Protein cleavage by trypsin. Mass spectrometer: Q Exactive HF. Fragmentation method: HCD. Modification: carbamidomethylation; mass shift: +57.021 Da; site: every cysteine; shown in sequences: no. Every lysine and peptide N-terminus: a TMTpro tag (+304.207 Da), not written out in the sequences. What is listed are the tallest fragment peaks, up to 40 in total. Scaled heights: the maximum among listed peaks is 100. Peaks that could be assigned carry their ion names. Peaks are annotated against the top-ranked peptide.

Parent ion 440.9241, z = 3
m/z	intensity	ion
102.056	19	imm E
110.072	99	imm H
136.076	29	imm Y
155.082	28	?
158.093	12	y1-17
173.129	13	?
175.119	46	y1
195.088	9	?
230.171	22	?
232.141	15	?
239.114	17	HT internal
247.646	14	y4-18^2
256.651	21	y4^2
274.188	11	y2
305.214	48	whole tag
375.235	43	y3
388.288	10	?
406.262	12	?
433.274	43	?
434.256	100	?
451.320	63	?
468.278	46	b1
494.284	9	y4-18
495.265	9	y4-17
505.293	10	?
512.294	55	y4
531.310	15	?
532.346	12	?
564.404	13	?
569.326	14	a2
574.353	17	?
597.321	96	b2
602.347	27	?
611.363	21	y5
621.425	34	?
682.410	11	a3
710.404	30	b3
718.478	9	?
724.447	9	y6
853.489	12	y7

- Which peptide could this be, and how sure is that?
  YELVHTVR
P(correct): 99%

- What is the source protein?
  3-ketoacyl-CoA synthase 16 (KCS16, Q9SYZ0), residues 291 to 298; it is shared, with other genes numbering 6.

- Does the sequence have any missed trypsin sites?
  It has none.

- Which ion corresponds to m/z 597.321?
  Ion: b2. m/z: 597.321. Corresponds to the first 2 residues (YE), charge 1+.